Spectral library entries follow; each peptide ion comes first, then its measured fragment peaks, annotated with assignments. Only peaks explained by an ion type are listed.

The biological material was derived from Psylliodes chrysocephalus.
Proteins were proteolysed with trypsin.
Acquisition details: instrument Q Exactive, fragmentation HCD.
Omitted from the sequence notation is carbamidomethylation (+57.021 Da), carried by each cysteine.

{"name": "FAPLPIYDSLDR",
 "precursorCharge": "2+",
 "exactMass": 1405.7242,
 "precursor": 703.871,
 "masses": [120.081,136.076,169.097,175.119,183.149,191.118,211.144,219.113,249.160,277.154,282.181,316.165,401.255,429.248,489.748,546.290,594.815,605.288,768.352,881.437,978.489,1091.569,1188.625],
 "heights": [18,12,4,12,71,16,39,15,13,7,3,20,5,5,60,4,4,5,25,7,100,5,15],
 "assignment": ["Imm-F","Imm-Y","internal AP","y1","internal PL-CO","a2","internal PL","b2","internal IY-CO","internal IY","internal APL","b3","a4","b4","y8++","y9++","y10++","y5","y6","y7","y8","y9","y10"]}
Confidence: secure

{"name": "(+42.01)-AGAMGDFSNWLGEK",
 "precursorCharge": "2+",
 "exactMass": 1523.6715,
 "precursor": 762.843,
 "masses": [114.055,120.081,129.102,147.113,159.091,171.076,171.112,214.118,242.114,304.096,333.177,373.153,446.261,545.199,632.343,746.387,833.413,980.484,1095.510,1152.533,1283.574],
 "heights": [7,16,7,10,9,51,6,26,100,8,24,12,15,4,7,7,12,13,10,36,14],
 "assignment": ["b1","Imm-F","y1-H2O","y1","Imm-W","b2","internal LG","a3","b3","internal MGD","y3","b4","y4","b6","y5","y6","y7","y8","y9","y10","y11"]}
Confidence: secure

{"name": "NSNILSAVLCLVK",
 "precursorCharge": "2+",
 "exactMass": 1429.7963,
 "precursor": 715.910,
 "masses": [129.102,147.113,173.129,174.088,200.139,201.123,202.082,228.134,274.122,288.128,315.166,316.125,401.215,429.209,519.299,632.385,802.485,889.520,1002.602],
 "heights": [12,21,30,13,20,20,100,16,11,11,14,58,17,42,18,18,22,72,78],
 "assignment": ["y1-H2O","y1","internal LS-CO","a2","internal NI-CO","internal LS","b2","internal NI","internal LC","a3","internal SNI","b3","a4","b4","y4","y5","y7","y8","y9"]}
Confidence: probable

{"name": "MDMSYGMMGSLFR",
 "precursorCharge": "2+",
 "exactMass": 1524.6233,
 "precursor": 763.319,
 "masses": [120.081,136.076,175.119,219.080,223.108,247.074,251.103,305.160,308.124,316.095,322.187,334.106,352.131,378.115,435.270,447.136,465.146,497.166,522.304,579.324,710.365,841.405,898.427,1061.490,1148.522,1279.561,1394.586],
 "heights": [9,17,15,28,7,83,5,3,4,11,7,10,3,15,5,15,9,3,7,35,37,21,100,52,53,16,10],
 "assignment": ["Imm-F","Imm-Y","y1","a2","internal SY-CO","b2","internal SY","y2-NH3","internal SYG","internal DMS-H2O","y2","internal DMS","internal YGM","b3","y3","b4-H2O","b4","internal DMSY","y4","y5","y6","y7","y8","y9","y10","y11","y12"]}
Confidence: secure

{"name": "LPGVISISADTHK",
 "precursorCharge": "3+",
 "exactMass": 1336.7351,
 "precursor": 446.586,
 "masses": [110.072,129.102,130.086,147.113,254.149,329.660,367.234,408.891,454.267,500.243,549.342,571.284,658.316,858.431],
 "heights": [16,43,26,100,20,18,16,22,12,14,14,14,41,12],
 "assignment": ["Imm-H","y1-H2O","y1-NH3","y1","internal PGV","y6++","b4","y12+++","internal PGVIS","y4","b6-H2O","y5","y6","y8"]}
Confidence: secure